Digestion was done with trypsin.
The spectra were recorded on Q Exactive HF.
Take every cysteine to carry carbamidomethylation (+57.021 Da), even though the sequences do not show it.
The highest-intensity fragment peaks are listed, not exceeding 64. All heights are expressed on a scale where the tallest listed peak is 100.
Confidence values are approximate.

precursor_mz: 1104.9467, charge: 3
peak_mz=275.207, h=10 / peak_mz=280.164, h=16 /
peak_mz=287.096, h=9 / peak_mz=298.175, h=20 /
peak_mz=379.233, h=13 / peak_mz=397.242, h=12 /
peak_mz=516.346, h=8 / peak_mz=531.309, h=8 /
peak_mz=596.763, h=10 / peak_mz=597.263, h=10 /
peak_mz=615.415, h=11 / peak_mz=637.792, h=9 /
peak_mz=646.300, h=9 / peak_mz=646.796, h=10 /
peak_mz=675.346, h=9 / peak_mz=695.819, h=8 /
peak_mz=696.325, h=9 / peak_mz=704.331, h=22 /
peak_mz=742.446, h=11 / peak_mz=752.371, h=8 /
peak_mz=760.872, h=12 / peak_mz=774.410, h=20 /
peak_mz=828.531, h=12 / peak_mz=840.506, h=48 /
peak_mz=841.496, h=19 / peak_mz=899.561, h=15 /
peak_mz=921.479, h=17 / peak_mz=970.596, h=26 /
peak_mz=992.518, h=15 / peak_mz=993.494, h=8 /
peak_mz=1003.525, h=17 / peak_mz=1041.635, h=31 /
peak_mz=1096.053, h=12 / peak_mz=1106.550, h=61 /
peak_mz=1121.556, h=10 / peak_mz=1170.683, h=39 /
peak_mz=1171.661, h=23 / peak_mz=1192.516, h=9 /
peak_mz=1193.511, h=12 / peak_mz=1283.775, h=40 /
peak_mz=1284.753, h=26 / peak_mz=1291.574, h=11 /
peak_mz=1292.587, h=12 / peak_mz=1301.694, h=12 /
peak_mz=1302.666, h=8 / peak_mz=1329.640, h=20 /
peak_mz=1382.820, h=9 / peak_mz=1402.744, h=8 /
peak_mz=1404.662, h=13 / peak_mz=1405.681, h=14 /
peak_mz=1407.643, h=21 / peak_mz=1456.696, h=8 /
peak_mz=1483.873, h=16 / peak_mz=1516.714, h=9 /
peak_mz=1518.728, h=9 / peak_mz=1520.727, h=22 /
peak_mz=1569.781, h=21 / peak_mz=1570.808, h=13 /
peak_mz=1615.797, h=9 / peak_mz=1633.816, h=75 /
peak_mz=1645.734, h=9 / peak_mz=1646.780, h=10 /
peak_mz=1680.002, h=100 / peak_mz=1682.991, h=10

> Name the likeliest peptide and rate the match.
KIGM[+15.9949]TQVFAENGDLIPVTVIEAAANVVLQKK
Match confidence: very high
Other contenders: -

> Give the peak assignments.
- y2, 275.21
- internal-PVT-H2O, 280.16
- internal-NGD, 287.10
- internal-PVT, 298.18
- internal-PVTV, 397.24
- y4, 516.35
- y5, 615.42
- b6, 675.35
- b13-NH3²⁺, 695.82
- b13-NH3²⁺ M+1, 696.33
- b13²⁺, 704.33
- y14²⁺, 742.45
- b14-NH3²⁺, 752.37
- b14²⁺, 760.87
- b7, 774.41
- y7, 828.53
- y16²⁺, 840.51
- y8, 899.56
- b8, 921.48
- y9, 970.60
- b9, 992.52
- y10, 1041.64
- b10, 1121.56
- y11, 1170.68
- y12, 1283.78
- y13, 1382.82
- b13, 1407.64
- y14, 1483.87
- b14, 1520.73
- b15-H2O, 1615.80
- b15, 1633.82
- y16, 1680.00
Apparently also in the isolation window: QRFEAMNWEVLYVEDGNNIEELTAALEK, charge 3, m/z 1104.53; its peaks: y5 531.31, y9 1003.53, b9 1192.52, b10 1291.57, b11 1404.66